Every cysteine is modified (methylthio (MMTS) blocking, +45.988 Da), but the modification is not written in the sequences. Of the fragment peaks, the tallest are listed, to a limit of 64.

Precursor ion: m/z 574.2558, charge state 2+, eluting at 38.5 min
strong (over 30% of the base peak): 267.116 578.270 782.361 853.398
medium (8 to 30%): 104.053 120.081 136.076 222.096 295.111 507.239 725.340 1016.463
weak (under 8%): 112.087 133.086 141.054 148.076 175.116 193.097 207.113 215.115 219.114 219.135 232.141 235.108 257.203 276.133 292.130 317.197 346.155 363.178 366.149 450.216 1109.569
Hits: {"MYAGFAGSMGR": "confident, 99%"}
Mods: none
Chemical formula: C49H74N14O14S2
Precursor mass error: +1.8 ppm
Explained intensity: 90%
Cleavages seen: 10 of 10
Peptide ends: one end was not made by the enzyme
Stretches of unproven order: none
Labelled peaks: immonium M 104.05 | immonium R-NH3 112.09 | immonium F 120.08 | immonium Y 136.08 | y1 175.12 | int(YA-CO) 207.11 | y2-NH3 215.12 | int(FA) 219.11 | y2 232.14 | int(YA) 235.11 | a2 267.12 | int(AGF) 276.13 | int(YAG) 292.13 | b2 295.11 | y3-NH3 346.16 | y3 363.18 | b3 366.15 | y4 450.22 | y5 507.24 | y6 578.27 | y7 725.34 | y8 782.36 | y9 853.40 | y10 1016.46

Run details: Sample organism: Arabidopsis thaliana. The study asks whether pseudouridine marks inherited germline small RNAs in Arabidopsis and mouse. This proteomics part immunoprecipitates GFP-tagged NHP2, a cofactor of the pseudouridine synthase DKC1, from Arabidopsis plants and compares it with control immunoprecipitations from wild-type Col-0 plants to find interacting proteins such as Argonautes. The sample: extract: anti-GFP immunoprecipitation. Proteins were subjected to digestion with trypsin. Acquisition was done on Orbitrap Exploris 480.